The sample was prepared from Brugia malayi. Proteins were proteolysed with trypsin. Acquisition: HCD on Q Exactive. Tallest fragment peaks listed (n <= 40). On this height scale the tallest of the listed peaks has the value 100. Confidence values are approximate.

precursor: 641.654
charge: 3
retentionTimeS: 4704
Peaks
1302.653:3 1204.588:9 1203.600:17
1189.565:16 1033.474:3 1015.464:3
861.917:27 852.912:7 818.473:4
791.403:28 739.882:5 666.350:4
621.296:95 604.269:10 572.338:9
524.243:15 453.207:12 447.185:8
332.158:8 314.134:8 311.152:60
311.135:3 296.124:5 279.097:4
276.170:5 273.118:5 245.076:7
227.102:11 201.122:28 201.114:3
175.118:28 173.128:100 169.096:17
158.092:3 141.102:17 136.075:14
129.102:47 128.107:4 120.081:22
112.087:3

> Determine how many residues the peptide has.
17 amino acid residues.

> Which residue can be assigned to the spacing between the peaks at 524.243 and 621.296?
With a residue mass of 97.053, proline (P) matches the gap of 97.053.

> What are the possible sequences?
1) SLEDFKPESVGLPAYDR | high, 99%

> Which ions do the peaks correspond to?
112.087 (imm R-NH3), 120.081 (imm F), 136.075 (imm Y), 141.102 (int PA-CO), 158.092 (y1-NH3), 169.096 (int PA), 173.128 (a2), 175.118 (y1), 201.122 (b2), 227.102 (int PE), 245.076 (int ED), 273.118 (y2-NH3), 276.170 (int FK), 279.097 (int YD), 296.124 (int PES-H2O), 311.152 (y5++), 314.134 (int PES), 332.158 (int PAY), 447.185 (int PAYD), 453.207 (y3), 524.243 (y4), 604.269 (y5-NH3), 621.296 (y5), 666.350 (y12++), 739.882 (y13++), 791.403 (y7), 852.912 (y15-H2O++), 861.917 (y15++), 1015.464 (b9-H2O), 1033.474 (b9), 1189.565 (b11), 1203.600 (y11), 1302.653 (b12)

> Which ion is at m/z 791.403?
m/z 791.403 is due to y7, that is, the last 7 residues (GLPAYDR), charge 1+.

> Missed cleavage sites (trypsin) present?
No.

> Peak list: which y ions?
y1, y3, y4, y5, y7, y11, y12, y13 and y15.